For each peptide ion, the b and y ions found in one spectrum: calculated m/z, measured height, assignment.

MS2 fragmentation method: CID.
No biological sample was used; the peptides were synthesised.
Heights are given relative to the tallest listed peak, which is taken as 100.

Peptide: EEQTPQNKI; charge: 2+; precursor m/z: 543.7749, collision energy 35
peak_mz:259.092, i:3, assignment:b2
peak_mz:260.197, i:6, assignment:y2
peak_mz:350.703, i:2, assignment:y6 2+
peak_mz:374.240, i:10, assignment:y3
peak_mz:387.151, i:5, assignment:b3
peak_mz:414.732, i:5, assignment:y7 2+
peak_mz:478.228, i:7, assignment:b8 2+
peak_mz:488.199, i:10, assignment:b4
peak_mz:502.298, i:5, assignment:y4
peak_mz:599.351, i:100, assignment:y5
peak_mz:700.399, i:26, assignment:y6
peak_mz:713.310, i:2, assignment:b6
peak_mz:827.353, i:3, assignment:b7
peak_mz:828.457, i:8, assignment:y7
peak_mz:955.448, i:2, assignment:b8

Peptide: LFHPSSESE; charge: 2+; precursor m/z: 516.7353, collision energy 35
peak_mz:148.060, i:6, assignment:y1
peak_mz:235.092, i:42, assignment:y2
peak_mz:248.139, i:1, assignment:b4 2+
peak_mz:261.160, i:4, assignment:b2
peak_mz:364.135, i:2, assignment:y3
peak_mz:386.659, i:1, assignment:y7 2+
peak_mz:398.219, i:46, assignment:b3
peak_mz:399.693, i:10, assignment:b7 2+
peak_mz:443.209, i:52, assignment:b8 2+
peak_mz:451.167, i:15, assignment:y4
peak_mz:460.193, i:12, assignment:y8 2+
peak_mz:495.271, i:43, assignment:b4
peak_mz:538.199, i:2, assignment:y5
peak_mz:582.303, i:8, assignment:b5
peak_mz:635.252, i:43, assignment:y6
peak_mz:669.336, i:10, assignment:b6
peak_mz:772.311, i:15, assignment:y7
peak_mz:798.378, i:100, assignment:b7
peak_mz:885.410, i:75, assignment:b8
peak_mz:919.379, i:3, assignment:y8

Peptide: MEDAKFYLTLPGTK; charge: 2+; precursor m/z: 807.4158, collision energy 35
peak_mz:248.160, i:1, assignment:y2
peak_mz:261.090, i:5, assignment:b2
peak_mz:305.182, i:5, assignment:y3
peak_mz:365.229, i:2, assignment:y7 2+
peak_mz:376.117, i:19, assignment:b3
peak_mz:402.235, i:64, assignment:y4
peak_mz:443.194, i:2, assignment:b7 2+
peak_mz:447.154, i:16, assignment:b4
peak_mz:515.319, i:15, assignment:y5
peak_mz:520.295, i:3, assignment:y9 2+
peak_mz:550.260, i:1, assignment:b9 2+
peak_mz:575.249, i:11, assignment:b5
peak_mz:584.342, i:7, assignment:y10 2+
peak_mz:606.802, i:5, assignment:b10 2+
peak_mz:616.366, i:25, assignment:y6
peak_mz:619.861, i:22, assignment:y11 2+
peak_mz:655.328, i:3, assignment:b11 2+
peak_mz:677.374, i:26, assignment:y12 2+
peak_mz:683.839, i:2, assignment:b12 2+
peak_mz:722.318, i:29, assignment:b6
peak_mz:729.451, i:27, assignment:y7
peak_mz:734.363, i:6, assignment:b13 2+
peak_mz:741.896, i:10, assignment:y13 2+
peak_mz:885.381, i:13, assignment:b7
peak_mz:892.514, i:61, assignment:y8
peak_mz:998.465, i:21, assignment:b8
peak_mz:1039.582, i:100, assignment:y9
peak_mz:1099.513, i:17, assignment:b9
peak_mz:1167.677, i:23, assignment:y10
peak_mz:1212.597, i:53, assignment:b10
peak_mz:1238.714, i:9, assignment:y11
peak_mz:1309.650, i:2, assignment:b11
peak_mz:1353.741, i:13, assignment:y12
peak_mz:1467.719, i:6, assignment:b13

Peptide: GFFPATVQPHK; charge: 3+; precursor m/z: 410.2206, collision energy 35
peak_mz:205.097, i:9, assignment:b2
peak_mz:352.166, i:4, assignment:b3
peak_mz:439.248, i:23, assignment:y8 2+
peak_mz:512.782, i:100, assignment:y9 2+

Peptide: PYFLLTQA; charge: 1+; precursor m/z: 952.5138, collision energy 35
peak_mz:319.161, i:2, assignment:y3
peak_mz:408.192, i:33, assignment:b3
peak_mz:432.245, i:1, assignment:y4
peak_mz:521.276, i:55, assignment:b4
peak_mz:545.329, i:4, assignment:y5
peak_mz:634.360, i:100, assignment:b5
peak_mz:692.398, i:7, assignment:y6
peak_mz:735.408, i:65, assignment:b6
peak_mz:855.461, i:1, assignment:y7
peak_mz:863.466, i:89, assignment:b7

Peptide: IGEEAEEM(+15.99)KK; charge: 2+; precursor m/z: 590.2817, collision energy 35
peak_mz:171.113, i:2, assignment:b2
peak_mz:275.208, i:4, assignment:y2
peak_mz:300.155, i:9, assignment:b3
peak_mz:340.668, i:1, assignment:y5 2+
peak_mz:376.186, i:4, assignment:y6 2+
peak_mz:422.243, i:15, assignment:y3
peak_mz:429.198, i:12, assignment:b4
peak_mz:440.708, i:10, assignment:y7 2+
peak_mz:500.235, i:8, assignment:b5
peak_mz:505.229, i:27, assignment:y8 2+
peak_mz:517.229, i:11, assignment:b9 2+
peak_mz:533.740, i:100, assignment:y9 2+
peak_mz:551.286, i:20, assignment:y4
peak_mz:629.278, i:8, assignment:b6
peak_mz:680.328, i:22, assignment:y5
peak_mz:751.365, i:43, assignment:y6
peak_mz:758.320, i:8, assignment:b7
peak_mz:880.408, i:24, assignment:y7
peak_mz:905.356, i:4, assignment:b8
peak_mz:1009.451, i:11, assignment:y8
peak_mz:1033.451, i:18, assignment:b9
peak_mz:1066.472, i:9, assignment:y9

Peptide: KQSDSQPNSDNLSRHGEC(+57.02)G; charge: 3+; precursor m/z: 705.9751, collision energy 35
peak_mz:236.070, i:6, assignment:y2
peak_mz:257.161, i:2, assignment:b2
peak_mz:401.667, i:4, assignment:y7 2+
peak_mz:422.134, i:3, assignment:y4
peak_mz:458.209, i:3, assignment:y8 2+
peak_mz:459.220, i:9, assignment:b4
peak_mz:515.230, i:22, assignment:y9 2+
peak_mz:546.252, i:4, assignment:b5
peak_mz:559.193, i:12, assignment:y5
peak_mz:572.744, i:3, assignment:y10 2+
peak_mz:601.258, i:2, assignment:b11 2+
peak_mz:616.260, i:7, assignment:y11 2+
peak_mz:657.800, i:27, assignment:b12 2+
peak_mz:673.281, i:3, assignment:y12 2+
peak_mz:674.310, i:19, assignment:b6
peak_mz:715.294, i:7, assignment:y6
peak_mz:721.807, i:35, assignment:y13 2+
peak_mz:771.363, i:3, assignment:b7
peak_mz:779.366, i:13, assignment:b14 2+
peak_mz:802.326, i:28, assignment:y7
peak_mz:829.353, i:52, assignment:y15 2+
peak_mz:847.896, i:23, assignment:b15 2+
peak_mz:876.406, i:9, assignment:b16 2+
peak_mz:885.406, i:4, assignment:b8
peak_mz:886.866, i:14, assignment:y16 2+
peak_mz:915.410, i:7, assignment:y8
peak_mz:930.382, i:100, assignment:y17 2+
peak_mz:940.928, i:25, assignment:b17 2+
peak_mz:972.438, i:1, assignment:b9
peak_mz:994.412, i:30, assignment:y18 2+
peak_mz:1029.453, i:11, assignment:y9
peak_mz:1087.465, i:10, assignment:b10
peak_mz:1144.480, i:3, assignment:y10
peak_mz:1201.508, i:2, assignment:b11
peak_mz:1231.512, i:3, assignment:y11
peak_mz:1442.608, i:5, assignment:y13

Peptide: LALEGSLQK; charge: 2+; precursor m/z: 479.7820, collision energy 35
peak_mz:147.113, i:4, assignment:y1
peak_mz:185.128, i:35, assignment:b2
peak_mz:275.171, i:3, assignment:y2
peak_mz:298.213, i:15, assignment:b3
peak_mz:388.255, i:73, assignment:y3
peak_mz:423.240, i:6, assignment:y8 2+
peak_mz:427.255, i:20, assignment:b4
peak_mz:475.287, i:1, assignment:y4
peak_mz:532.309, i:59, assignment:y5
peak_mz:571.309, i:2, assignment:b6
peak_mz:661.352, i:51, assignment:y6
peak_mz:684.393, i:3, assignment:b7
peak_mz:774.436, i:100, assignment:y7
peak_mz:812.451, i:10, assignment:b8
peak_mz:845.473, i:13, assignment:y8